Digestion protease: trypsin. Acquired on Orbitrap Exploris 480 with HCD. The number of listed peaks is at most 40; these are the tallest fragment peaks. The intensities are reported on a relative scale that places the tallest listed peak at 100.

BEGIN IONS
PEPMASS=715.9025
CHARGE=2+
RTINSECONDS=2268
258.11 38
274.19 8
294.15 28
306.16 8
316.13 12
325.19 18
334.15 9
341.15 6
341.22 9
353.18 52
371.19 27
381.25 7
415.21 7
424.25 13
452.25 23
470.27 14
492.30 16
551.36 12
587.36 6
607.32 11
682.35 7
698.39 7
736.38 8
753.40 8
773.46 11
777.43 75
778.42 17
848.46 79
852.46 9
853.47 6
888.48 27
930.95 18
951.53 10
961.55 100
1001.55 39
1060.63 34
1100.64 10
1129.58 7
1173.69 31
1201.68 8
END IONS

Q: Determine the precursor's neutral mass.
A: Computed: 1429.790 Da. Method: (m/z − 1.00728) × 2.

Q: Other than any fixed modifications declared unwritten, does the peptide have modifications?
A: No, none.

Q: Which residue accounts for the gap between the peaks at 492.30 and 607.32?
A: Measured gap 115.02 versus residue mass 115.03: a match to aspartate (D).

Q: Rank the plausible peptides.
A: EQLVLAGLDAFVR
Confidence in the match: almost certain

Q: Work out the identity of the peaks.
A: 258.11 b2; 274.19 y2; 341.22 int(QLV); 353.18 b3-H2O; 371.19 b3; 452.25 b4-H2O; 492.30 y4; 587.36 y11^2; 607.32 y5; 777.43 y7; 848.46 y8; 961.55 y9; 1060.63 y10; 1173.69 y11

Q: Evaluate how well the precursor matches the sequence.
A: The calculated m/z comes out at 715.9037, for an error of -1.7 ppm.

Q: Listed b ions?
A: b2 and b3.

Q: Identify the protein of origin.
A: Probable nicotinate-nucleotide pyrophosphorylase [carboxylating] (nadC, Q1D3Z3), residues 45 to 57.

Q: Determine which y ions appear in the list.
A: y2, y4, y5, y7, y8, y9, y10 and y11.